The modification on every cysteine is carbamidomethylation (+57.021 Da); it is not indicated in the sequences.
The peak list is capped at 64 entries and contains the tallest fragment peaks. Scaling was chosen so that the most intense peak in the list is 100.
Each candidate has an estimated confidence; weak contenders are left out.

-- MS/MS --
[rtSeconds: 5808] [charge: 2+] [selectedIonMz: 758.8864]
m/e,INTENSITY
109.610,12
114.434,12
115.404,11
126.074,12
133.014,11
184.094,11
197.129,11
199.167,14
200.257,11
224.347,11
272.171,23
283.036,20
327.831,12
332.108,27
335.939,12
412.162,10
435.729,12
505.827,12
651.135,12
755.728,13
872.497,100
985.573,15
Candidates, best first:
1. TDDAEIPVQYLPR - high
Modifications: none
Calculated mass: 1515.7569 Da
Mass error: +0.9 ppm
Intensity explained: 46%
Backbone bonds with an ion: 4 of 12
Source protein: NAD-dependent protein deacylase sirtuin-5, mitochondrial (SIRT5, A0A671W2W1)
Precursor neutral mass: 1515.758 Da
Stretches of unproven order: T1-D3, A4-E5, P7-L11, P12-R13
Explained peaks: 197.129 [internal PV], 272.171 [y2], 332.108 [b3], 872.497 [y7], 985.573 [y8]

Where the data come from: Sampled organism(s): Sparus aurata. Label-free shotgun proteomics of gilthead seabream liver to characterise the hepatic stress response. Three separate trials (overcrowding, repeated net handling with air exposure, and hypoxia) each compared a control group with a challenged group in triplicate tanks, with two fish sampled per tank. Recorded for this sample: material: liver; trial: hypoxia; time: 48 h. Proteolysis: trypsin. The spectra were recorded on Q Exactive.